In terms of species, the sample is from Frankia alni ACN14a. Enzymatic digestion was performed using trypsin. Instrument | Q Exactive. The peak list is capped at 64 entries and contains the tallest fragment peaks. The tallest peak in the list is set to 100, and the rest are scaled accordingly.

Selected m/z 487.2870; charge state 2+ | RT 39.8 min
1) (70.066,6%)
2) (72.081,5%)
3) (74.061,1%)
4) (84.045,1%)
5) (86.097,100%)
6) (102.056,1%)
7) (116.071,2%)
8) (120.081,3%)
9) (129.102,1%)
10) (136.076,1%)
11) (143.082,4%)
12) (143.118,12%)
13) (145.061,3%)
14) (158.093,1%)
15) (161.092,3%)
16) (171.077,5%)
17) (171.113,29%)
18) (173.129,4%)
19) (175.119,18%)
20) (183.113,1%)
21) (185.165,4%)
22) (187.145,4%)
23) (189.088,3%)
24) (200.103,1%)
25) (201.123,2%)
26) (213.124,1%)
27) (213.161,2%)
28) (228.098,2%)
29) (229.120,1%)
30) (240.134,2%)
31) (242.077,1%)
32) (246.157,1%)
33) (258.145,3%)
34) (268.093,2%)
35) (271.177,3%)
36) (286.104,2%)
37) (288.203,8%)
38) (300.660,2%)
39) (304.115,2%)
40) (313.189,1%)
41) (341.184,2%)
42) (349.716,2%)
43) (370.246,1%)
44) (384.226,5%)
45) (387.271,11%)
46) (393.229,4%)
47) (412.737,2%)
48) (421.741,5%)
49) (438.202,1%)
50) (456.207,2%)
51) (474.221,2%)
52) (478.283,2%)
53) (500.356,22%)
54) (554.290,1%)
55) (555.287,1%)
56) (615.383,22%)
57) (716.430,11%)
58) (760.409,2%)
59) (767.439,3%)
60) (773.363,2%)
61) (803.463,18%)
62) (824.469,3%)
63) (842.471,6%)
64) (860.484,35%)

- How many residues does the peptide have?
  A total of 9 residues.

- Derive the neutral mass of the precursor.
  972.559 Da. Working: subtract the proton mass 1.00728 from the m/z, then multiply by 2.

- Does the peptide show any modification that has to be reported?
  No modifications to list.

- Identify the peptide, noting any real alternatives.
  LGSTDLVLR
ID confidence: very high, 99%

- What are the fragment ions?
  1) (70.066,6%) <?>
2) (72.081,5%) <immonium V>
3) (74.061,1%) <immonium T>
4) (84.045,1%) <?>
5) (86.097,100%) <immonium L/I>
6) (102.056,1%) <?>
7) (116.071,2%) <?>
8) (120.081,3%) <?>
9) (129.102,1%) <?>
10) (136.076,1%) <?>
11) (143.082,4%) <?>
12) (143.118,12%) <a2>
13) (145.061,3%) <int(GS)>
14) (158.093,1%) <y1-NH3>
15) (161.092,3%) <int(ST-CO)>
16) (171.077,5%) <int(ST-H2O)>
17) (171.113,29%) <b2>
18) (173.129,4%) <?>
19) (175.119,18%) <y1>
20) (183.113,1%) <?>
21) (185.165,4%) <int(LV-CO)>
22) (187.145,4%) <?>
23) (189.088,3%) <int(ST)>
24) (200.103,1%) <?>
25) (201.123,2%) <int(DL-CO)>
26) (213.124,1%) <?>
27) (213.161,2%) <int(LV)>
28) (228.098,2%) <?>
29) (229.120,1%) <int(DL)>
30) (240.134,2%) <b3-H2O>
31) (242.077,1%) <?>
32) (246.157,1%) <?>
33) (258.145,3%) <b3>
34) (268.093,2%) <?>
35) (271.177,3%) <y2-NH3>
36) (286.104,2%) <int(STD-H2O)>
37) (288.203,8%) <y2>
38) (300.660,2%) <?>
39) (304.115,2%) <int(STD)>
40) (313.189,1%) <?>
41) (341.184,2%) <b4-H2O>
42) (349.716,2%) <y6-H2O^2>
43) (370.246,1%) <y3-NH3>
44) (384.226,5%) <?>
45) (387.271,11%) <y3>
46) (393.229,4%) <y7-H2O^2>
47) (412.737,2%) <?>
48) (421.741,5%) <y8-H2O^2>
49) (438.202,1%) <?>
50) (456.207,2%) <b5-H2O>
51) (474.221,2%) <b5>
52) (478.283,2%) <parent-H2O^2>
53) (500.356,22%) <y4>
54) (554.290,1%) <?>
55) (555.287,1%) <?>
56) (615.383,22%) <y5>
57) (716.430,11%) <y6>
58) (760.409,2%) <?>
59) (767.439,3%) <?>
60) (773.363,2%) <?>
61) (803.463,18%) <y7>
62) (824.469,3%) <?>
63) (842.471,6%) <y8-H2O>
64) (860.484,35%) <y8>

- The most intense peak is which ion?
  m/z: 86.097 | Ion: immonium L/I | Description: the immonium ion of leucine or isoleucine

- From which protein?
  Pup--protein ligase (pafA, Q0RLT2), residues 224 to 232.

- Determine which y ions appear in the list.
  y1, y2, y3, y4, y5, y6, y7 and y8.

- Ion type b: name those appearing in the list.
  b2, b3 and b5.